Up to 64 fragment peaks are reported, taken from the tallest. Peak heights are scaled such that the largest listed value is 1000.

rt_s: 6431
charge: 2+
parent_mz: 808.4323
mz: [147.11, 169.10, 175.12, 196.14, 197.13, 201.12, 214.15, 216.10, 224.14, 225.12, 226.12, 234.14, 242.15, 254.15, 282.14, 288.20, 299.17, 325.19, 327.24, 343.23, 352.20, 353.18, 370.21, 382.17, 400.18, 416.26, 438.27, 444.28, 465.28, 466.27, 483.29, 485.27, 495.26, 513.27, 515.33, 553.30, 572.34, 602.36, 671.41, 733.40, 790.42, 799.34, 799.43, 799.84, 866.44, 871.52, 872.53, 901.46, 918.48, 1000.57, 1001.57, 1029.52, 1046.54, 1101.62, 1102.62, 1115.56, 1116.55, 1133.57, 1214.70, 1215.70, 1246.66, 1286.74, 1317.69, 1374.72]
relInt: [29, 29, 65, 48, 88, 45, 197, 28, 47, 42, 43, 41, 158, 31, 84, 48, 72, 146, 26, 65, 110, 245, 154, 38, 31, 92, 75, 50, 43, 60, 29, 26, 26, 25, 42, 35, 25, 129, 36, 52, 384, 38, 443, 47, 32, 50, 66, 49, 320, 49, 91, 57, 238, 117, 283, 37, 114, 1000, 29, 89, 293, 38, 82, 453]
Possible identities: {"QLGAISQQGMSVQLR": "firm, 99%"}
Mods: none | Calculated mass: 1614.8512 Da | Intensity explained: 75% | Bond coverage: 13 of 14 | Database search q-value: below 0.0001 | Taxon: Mus musculus | Measured neutral mass: 1614.850 Da | Residues the ladder does not order: Q1-L2
Interpreted peaks:
175.12 → y1
288.20 → y2
416.26 → y3
515.33 → y4
602.36 → y5
733.40 → y6
790.42 → y7
918.48 → y8
1046.54 → y9
1133.57 → y10
1246.66 → y11
1317.69 → y12
1374.72 → y13
242.15 → b2
299.17 → b3
370.21 → b4
483.29 → b5
901.46 → y8-NH3
1029.52 → y9-NH3
1115.56 → y10-H2O
1116.55 → y10-NH3
224.14 → b2-H2O
225.12 → b2-NH3
282.14 → b3-NH3
352.20 → b4-H2O
353.18 → b4-NH3
465.28 → b5-H2O
466.27 → b5-NH3
553.30 → b6-NH3
866.44 → b9-NH3
214.15 → a2
799.43 → precursor-H2O²⁺
201.12 → internal IS
216.10 → internal SQ

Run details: The sample was obtained from Mus musculus. Sample conditions: strain: TSGFP trophoblast stem cell line; material: trophoblast stem cells; genotype: Tbl1x-3xFlag overexpression; treatment: PD0325901; dose: 3 µM; extract: anti-FLAG co-immunoprecipitation of nuclear extract, on-bead digest; method: Orbitrap Fusion Lumos. The peptides result from digestion with trypsin. Fragmentation was carried out by HCD.